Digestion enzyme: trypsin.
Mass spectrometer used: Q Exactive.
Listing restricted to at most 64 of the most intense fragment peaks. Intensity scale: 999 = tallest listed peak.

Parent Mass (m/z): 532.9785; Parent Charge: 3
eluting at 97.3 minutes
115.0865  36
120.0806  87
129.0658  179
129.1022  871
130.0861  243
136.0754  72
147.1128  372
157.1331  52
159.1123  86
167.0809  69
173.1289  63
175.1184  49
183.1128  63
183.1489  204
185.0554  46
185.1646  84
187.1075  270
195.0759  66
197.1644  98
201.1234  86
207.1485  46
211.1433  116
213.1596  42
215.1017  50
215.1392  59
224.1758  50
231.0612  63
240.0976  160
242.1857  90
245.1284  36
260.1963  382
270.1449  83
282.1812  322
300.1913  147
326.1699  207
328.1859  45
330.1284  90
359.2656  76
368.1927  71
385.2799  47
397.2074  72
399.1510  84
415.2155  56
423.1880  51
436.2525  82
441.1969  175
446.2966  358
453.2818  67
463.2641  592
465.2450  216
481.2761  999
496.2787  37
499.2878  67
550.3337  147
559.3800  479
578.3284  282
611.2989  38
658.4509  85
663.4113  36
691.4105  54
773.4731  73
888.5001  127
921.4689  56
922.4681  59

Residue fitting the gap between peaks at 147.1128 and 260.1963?
Observed 113.0835, residue mass 113.0841, matched to leucine or isoleucine (L/I).

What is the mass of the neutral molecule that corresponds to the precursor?
1595.914 Da, i.e. (m/z − 1.00728) × 3.

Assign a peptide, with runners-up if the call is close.
  EQKLPLDDVLSVLK - very strong

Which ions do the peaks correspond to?
ion	m/z
b4-H2O	481.2761
y1-H2O	129.1022
y5	559.3800
y2	260.1963
y1	147.1128
y4	446.2966
VLS-H2O internal	282.1812
b5-H2O	578.3284
SV internal	187.1075
y1-NH3	130.0861
PLD internal	326.1699
LP-CO internal	183.1489
PLDD internal	441.1969
b2-H2O	240.0976
VLS internal	300.1913
y8	888.5001
LP internal	211.1433
y2-H2O	242.1857
DDV internal	330.1284
SV-CO internal	159.1123
LS internal	201.1234
y6	658.4509
VL-CO internal	185.1646
y3	359.2656
y7	773.4731
b3-H2O	368.1927
b4	499.2878
LS-CO internal	173.1289
LS-H2O internal	183.1128
DD internal	231.0612
b8-H2O isotope	922.4681
y4-NH3++	215.1392
DVLS internal	415.2155
b8-H2O	921.4689
b6-H2O	691.4105
DV internal	215.1017
DVL internal	328.1859
VL internal	213.1596

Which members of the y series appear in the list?
y1, y2, y3, y4, y5, y6, y7 and y8.